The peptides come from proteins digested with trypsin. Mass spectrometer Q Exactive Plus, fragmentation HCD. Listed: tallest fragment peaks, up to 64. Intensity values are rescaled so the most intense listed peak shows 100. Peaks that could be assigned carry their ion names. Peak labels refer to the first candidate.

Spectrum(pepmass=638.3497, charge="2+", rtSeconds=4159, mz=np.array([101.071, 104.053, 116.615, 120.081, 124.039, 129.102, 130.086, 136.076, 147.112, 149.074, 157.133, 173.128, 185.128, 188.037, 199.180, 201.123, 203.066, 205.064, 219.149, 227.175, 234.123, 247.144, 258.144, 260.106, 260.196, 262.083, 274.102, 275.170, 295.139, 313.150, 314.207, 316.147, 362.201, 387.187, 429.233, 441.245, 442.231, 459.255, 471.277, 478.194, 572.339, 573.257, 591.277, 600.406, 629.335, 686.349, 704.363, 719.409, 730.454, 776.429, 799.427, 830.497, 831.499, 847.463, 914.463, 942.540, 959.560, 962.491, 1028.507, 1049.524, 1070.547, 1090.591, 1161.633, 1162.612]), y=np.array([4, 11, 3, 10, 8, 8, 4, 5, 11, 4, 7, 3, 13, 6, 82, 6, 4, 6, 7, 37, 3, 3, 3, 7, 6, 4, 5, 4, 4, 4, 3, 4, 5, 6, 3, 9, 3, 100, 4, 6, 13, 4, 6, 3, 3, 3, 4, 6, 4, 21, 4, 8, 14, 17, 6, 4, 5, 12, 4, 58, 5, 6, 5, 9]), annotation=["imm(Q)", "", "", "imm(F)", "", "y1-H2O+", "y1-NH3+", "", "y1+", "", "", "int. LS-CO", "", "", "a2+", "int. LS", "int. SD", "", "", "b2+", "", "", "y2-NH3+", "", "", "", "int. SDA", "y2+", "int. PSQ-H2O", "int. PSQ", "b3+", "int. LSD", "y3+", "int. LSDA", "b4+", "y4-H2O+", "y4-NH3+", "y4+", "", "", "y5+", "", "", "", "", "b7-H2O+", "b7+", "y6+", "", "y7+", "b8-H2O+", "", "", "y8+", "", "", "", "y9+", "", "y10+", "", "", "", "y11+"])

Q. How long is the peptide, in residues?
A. It contains 12 residues.

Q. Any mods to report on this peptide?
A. No modification to report.

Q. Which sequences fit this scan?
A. ILSDAGFIPSQK - near certain, 99%

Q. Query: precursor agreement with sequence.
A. The m/z calculates to 638.3508, so the error is -1.7 ppm.